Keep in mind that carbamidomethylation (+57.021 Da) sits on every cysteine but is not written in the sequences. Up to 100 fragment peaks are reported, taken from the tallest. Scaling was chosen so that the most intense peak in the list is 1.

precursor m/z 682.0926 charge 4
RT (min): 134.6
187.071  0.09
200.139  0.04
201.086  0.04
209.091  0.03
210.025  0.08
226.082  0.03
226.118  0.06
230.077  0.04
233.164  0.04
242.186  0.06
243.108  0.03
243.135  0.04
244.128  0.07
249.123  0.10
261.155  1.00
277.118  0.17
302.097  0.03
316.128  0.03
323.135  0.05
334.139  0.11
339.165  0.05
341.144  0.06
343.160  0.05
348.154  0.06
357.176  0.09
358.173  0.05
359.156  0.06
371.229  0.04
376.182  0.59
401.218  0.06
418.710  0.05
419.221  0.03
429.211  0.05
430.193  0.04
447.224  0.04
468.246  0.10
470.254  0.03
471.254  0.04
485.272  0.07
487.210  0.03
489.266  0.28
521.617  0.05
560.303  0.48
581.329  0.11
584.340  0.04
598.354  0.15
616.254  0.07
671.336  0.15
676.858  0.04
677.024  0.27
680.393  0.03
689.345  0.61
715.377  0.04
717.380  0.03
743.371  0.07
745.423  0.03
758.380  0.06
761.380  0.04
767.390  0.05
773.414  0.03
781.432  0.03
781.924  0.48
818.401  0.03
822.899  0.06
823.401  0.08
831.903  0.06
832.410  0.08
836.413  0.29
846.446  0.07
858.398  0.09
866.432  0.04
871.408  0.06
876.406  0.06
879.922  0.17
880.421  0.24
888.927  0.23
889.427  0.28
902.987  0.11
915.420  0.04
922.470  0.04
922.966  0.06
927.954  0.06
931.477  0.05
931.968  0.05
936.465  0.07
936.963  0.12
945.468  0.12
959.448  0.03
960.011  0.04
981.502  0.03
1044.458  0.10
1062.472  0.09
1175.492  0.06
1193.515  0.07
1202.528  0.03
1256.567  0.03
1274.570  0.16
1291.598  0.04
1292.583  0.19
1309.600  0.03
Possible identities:
- EGFLKGEDGEMVKLENLFEALN(deam)NK, 0.95
Modified residues: deamidation on N22
Monoisotopic mass: 2724.3316 Da
Share of listed intensity explained: 72%
Bonds covered: 17 of 23
Source protein: Caspase-14 (CASP14, P31944)
Species: Homo sapiens
Residues the ladder does not order: E1-G2, K5-E7, G9-E10, K13-L14, N23-K24
Marked peaks: 261.155: y2+ | 689.345: y6+ | 376.182: y3+ | 560.303: y5+ | 836.413: y7+ | 489.266: y4+ | 889.427: b16++ isotope | 880.421: b16-NH3++ | 888.927: b16++ | 1292.583: b12+ | 879.922: b16-H2O++ | 277.118: internal FE | 1274.570: b12-H2O+ | 671.336: y6-H2O+ | 936.963: b17-NH3++ | 945.468: b17++ | 334.139: b3+ | 249.123: internal FE-CO | 1044.458: b10-H2O+ | 187.071: b2+ | 1062.472: b10+ | 858.398: b8-H2O+ | 357.176: internal LEN | 832.410: b15++ isotope | 823.401: b15-H2O++ isotope | 743.371: b7-H2O+ | 244.128: y2-NH3+ | 936.465: b17-H2O++ | 1193.515: b11+ | 485.272: internal KLEN | 831.903: b15++ | 876.406: b8+ | 758.380: b14-H2O++ | 242.186: internal LK | 348.154: internal FEA | 1175.492: b11-H2O+ | 359.156: y3-NH3+ | 822.899: b15-H2O++ | 418.710: y7++ | 429.211: b4-H2O+ | 343.160: internal LN(deam)N | 358.173: y3-H2O+ | 339.165: internal LEN-H2O | 767.390: b14++ | 915.420: b9-H2O+ | 471.254: y4-H2O+ | 761.380: b7+ | 243.135: internal LE | 371.229: internal KLE | 447.224: b4+ | 230.077: internal N(deam)N | 201.086: internal EA | 430.193: b8-NH3++ | 818.401: y7-H2O+ | 717.380: y12++ | 302.097: internal GED | 316.128: b3-H2O+

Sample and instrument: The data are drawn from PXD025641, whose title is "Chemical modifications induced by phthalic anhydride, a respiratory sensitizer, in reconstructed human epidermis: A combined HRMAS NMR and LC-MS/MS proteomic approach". The sample originates from Homo sapiens. Proteins precipitated with ammonium acetate in methanol, reduced with DTT, alkylated with iodoacetamide, trypsin digested; C18 nanoLC (160 min gradient), Orbitrap with HCD fragmentation, data-dependent MS/MS. Sample conditions: material: reconstructed human epidermis. The digestion used trypsin. The mass spectrometer used for acquisition was Q Exactive HF.